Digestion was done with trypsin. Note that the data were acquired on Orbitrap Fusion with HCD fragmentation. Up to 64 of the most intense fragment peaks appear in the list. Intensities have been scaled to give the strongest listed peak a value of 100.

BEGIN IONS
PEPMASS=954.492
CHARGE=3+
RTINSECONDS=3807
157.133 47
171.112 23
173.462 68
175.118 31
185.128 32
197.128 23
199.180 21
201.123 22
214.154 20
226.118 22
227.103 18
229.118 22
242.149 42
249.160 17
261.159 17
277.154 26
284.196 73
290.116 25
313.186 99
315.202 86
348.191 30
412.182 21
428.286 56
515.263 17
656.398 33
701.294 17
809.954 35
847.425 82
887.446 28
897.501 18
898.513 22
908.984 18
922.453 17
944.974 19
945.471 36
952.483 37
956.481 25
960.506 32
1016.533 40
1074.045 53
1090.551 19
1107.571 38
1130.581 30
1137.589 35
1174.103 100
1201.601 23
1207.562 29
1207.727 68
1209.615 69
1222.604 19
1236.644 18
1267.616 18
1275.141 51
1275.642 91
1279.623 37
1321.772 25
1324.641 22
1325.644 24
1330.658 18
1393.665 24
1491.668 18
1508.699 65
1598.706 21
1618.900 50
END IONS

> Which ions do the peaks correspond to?
315.202: y3
428.286: y4
656.398: y6
1137.589: y10
908.984: y16++
1016.533: y18++
1074.045: y19++
1130.581: y20++
1174.103: y21++
1209.615: y22++
1275.141: y23++
185.128: b2
313.186: b3
515.263: b5
1201.601: b11
201.123: y2-NH3
1330.658: y24-NH3++
157.133: a2
290.116: internal MAS
1275.642: y23++ M+1

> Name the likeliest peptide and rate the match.
ALQMASIDSQRPQQAVFNYGIDLPAK (near certain, 99%)

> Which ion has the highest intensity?
The signal at m/z 1174.103 is annotated y21++: the last 21 residues (SIDSQRPQQAVFNYGIDLPAK), charge 2+.